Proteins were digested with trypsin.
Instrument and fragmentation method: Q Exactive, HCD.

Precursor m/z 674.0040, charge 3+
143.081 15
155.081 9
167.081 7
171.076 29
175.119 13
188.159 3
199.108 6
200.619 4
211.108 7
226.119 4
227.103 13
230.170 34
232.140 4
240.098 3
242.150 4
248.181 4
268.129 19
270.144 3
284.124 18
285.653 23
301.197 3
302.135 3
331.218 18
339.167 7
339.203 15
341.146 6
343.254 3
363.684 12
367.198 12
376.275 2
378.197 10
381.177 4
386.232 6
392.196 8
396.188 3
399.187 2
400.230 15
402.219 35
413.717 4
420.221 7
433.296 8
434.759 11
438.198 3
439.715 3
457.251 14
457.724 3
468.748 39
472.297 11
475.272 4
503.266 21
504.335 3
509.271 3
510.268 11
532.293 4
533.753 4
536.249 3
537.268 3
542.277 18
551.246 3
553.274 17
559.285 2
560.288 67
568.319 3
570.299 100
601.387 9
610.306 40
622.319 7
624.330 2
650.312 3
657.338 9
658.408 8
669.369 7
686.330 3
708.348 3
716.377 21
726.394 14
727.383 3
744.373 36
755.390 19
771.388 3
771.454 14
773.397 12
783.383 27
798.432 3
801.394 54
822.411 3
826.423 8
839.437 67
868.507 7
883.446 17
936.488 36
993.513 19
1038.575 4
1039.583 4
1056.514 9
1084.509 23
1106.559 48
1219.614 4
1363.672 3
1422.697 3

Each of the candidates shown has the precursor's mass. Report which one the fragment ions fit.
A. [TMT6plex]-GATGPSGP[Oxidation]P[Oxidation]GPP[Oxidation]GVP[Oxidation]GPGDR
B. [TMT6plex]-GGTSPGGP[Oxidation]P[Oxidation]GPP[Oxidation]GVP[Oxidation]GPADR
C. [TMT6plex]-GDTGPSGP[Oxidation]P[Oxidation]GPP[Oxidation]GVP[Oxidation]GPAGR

Selected: C, [TMT6plex]-GDTGPSGP[Oxidation]P[Oxidation]GPP[Oxidation]GVP[Oxidation]GPAGR. Per candidate, the matched b and y ions number 1 for A, 3 for B and 24 for C.

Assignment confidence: 90%
Identified fragments:
* 143.081 = int(GP[Oxidation]-CO)
* 155.081 = int(GP)
* 171.076 = int(GP[Oxidation])
* 175.119 = y1
* 199.108 = int(P[Oxidation]P[Oxidation]-CO)
* 200.619 = y4^2
* 211.108 = int(PP[Oxidation])
* 226.119 = int(GPA)
* 227.103 = int(P[Oxidation]P[Oxidation])
* 230.170 = whole tag
* 232.140 = y2
* 268.129 = int(P[Oxidation]GP)
* 270.144 = int(P[Oxidation]GV)
* 284.124 = int(GP[Oxidation]P[Oxidation])
* 285.653 = y6^2
* 339.167 = int(P[Oxidation]GPA)
* 341.146 = int(GP[Oxidation]P[Oxidation]G)
* 367.198 = int(PP[Oxidation]GV)
* 381.177 = int(P[Oxidation]P[Oxidation]GP)
* 396.188 = int(P[Oxidation]GPAG)
* 400.230 = y4
* 402.219 = b2
* 420.221 = y9^2
* 438.198 = int(P[Oxidation]GPP[Oxidation]G)
* 457.251 = y5
* 468.748 = y10^2
* 475.272 = a3
* 503.266 = b3
* 532.293 = a4
* 537.268 = int(P[Oxidation]GPP[Oxidation]GV)
* 542.277 = b4-H2O
* 551.246 = int(P[Oxidation]P[Oxidation]GPP[Oxidation]G)
* 553.274 = y6-NH3
* 560.288 = b4
* 570.299 = y6
* 610.306 = y13^2
* 657.338 = b5
* 669.369 = y7
* 716.377 = a6
* 726.394 = y8
* 744.373 = b6
* 773.397 = a7
* 783.383 = b7-H2O
* 801.394 = b7
* 822.411 = y9-NH3
* 839.437 = y9
* 936.488 = y10
* 993.513 = y11
* 1056.514 = a10
* 1084.509 = b10
* 1106.559 = y12
* 1219.614 = y13